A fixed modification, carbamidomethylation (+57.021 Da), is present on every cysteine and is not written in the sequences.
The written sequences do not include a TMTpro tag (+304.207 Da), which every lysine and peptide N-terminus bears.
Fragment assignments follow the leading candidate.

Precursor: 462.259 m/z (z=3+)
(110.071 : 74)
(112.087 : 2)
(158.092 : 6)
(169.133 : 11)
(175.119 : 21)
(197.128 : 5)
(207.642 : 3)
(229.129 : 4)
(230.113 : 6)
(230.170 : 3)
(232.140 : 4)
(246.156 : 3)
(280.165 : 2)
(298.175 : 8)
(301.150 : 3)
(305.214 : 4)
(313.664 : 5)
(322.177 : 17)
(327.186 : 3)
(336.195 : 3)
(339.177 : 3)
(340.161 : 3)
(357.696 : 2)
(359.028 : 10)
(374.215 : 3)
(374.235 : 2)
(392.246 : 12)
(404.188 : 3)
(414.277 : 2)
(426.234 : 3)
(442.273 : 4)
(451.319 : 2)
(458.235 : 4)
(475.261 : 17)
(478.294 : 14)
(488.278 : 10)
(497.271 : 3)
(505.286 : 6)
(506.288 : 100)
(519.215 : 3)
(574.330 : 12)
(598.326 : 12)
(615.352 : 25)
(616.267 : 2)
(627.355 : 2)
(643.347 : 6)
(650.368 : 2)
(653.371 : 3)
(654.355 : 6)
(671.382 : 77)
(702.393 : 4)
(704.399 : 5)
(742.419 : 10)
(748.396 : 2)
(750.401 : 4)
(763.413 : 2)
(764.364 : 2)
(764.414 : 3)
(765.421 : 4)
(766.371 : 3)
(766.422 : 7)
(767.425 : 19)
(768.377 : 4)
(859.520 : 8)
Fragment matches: 175.119 is y1+; 246.156 is y2+; 374.215 is y3+; 475.261 is y4+; 574.330 is y5+; 671.382 is y6+; 336.195 is y6++; 742.419 is y7+; 392.246 is b1+; 506.288 is b2+; 643.347 is b3+; 322.177 is b3++; 357.696 is b4++; 158.092 is y1-NH3+; 229.129 is y2-NH3+; 458.235 is y4-NH3+; 653.371 is y6-H2O+; 654.355 is y6-NH3+; 327.186 is y6-H2O++; 488.278 is b2-H2O+; 313.664 is b3-NH3++; 478.294 is a2+; 615.352 is a3+; 169.133 is PV-CO internal; 197.128 is PV internal; 230.113 is TQ internal; 280.165 is PVT-H2O internal; 298.175 is PVT internal; 301.150 is TQA internal; 426.234 is PVTQ internal; 497.271 is PVTQA internal; 110.071 is imm(H); 112.087 is imm(R-NH3); 305.214 is intact tag
Shortlist:
  SNHAPVTQAR	0.99
Molecular formula: C52[13C]7H98N18[15N]2O18
Monoisotopic mass: 1383.7544 Da
Cleavages seen: 9 of 9
Protein match: Vasorin (Vasn, Q9CZT5)
Species: Mus musculus
Precursor neutral mass: 1383.755 Da

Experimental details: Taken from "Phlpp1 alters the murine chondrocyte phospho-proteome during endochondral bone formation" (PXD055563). Taxonomy: Mus musculus. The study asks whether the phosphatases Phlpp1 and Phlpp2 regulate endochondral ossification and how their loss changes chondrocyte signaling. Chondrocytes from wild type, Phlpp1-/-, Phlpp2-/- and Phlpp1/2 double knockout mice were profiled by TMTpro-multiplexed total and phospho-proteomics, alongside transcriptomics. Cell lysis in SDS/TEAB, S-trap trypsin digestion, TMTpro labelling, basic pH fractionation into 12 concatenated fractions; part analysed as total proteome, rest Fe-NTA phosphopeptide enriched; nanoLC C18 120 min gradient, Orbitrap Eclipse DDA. Experimental condition: material: chondrocytes; extract: total protein (unenriched); fraction: 07. Cleavage enzyme: trypsin.